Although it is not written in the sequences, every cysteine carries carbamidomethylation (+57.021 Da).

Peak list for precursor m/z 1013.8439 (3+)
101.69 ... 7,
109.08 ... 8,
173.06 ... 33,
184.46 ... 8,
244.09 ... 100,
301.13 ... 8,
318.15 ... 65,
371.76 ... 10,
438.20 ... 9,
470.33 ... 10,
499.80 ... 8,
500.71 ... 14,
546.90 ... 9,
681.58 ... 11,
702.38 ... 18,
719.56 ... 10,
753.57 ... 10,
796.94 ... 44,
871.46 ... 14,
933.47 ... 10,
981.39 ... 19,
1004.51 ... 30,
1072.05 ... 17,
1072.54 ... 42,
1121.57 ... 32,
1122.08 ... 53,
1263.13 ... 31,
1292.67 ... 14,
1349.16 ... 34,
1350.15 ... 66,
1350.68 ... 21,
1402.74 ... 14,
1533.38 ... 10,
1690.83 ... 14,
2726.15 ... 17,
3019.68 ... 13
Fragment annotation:
- 1402.74: y12
- 871.46: y15^2+ +PIE
- 1072.05: y19^2+
- 1121.57: y20^2+ +V
- 1263.13: y23^2+ +PSV
- 1349.16: y25^2+ +N[+0.9840]G
- 173.06: b2 +DG
- 244.09: b3 +A
- 1072.54: y19^2+ 13C
- 1122.08: y20^2+ 13C
Leading candidate: DGAVN[+0.9840]GPSVVGDQTPIEPQTSIERLTETK (confidence 85%); or something unlisted (confidence 15%)
Calculated mass: 3038.5044 Da | Error: +1.8 ppm | Share of listed intensity explained: 45% | Bond coverage: 8 of 28 | Protein match: Nuclear autoantigenic sperm protein (NASP, P49321) | Protein positions: 377-405 | Protein's organism: Homo sapiens | Observed mass: 3038.510 Da

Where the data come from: Biological source: Homo sapiens. Recorded for this sample: method: Q Exactive, LC-MS/MS. The digestion used trypsin. Ion dissociation was performed by HCD.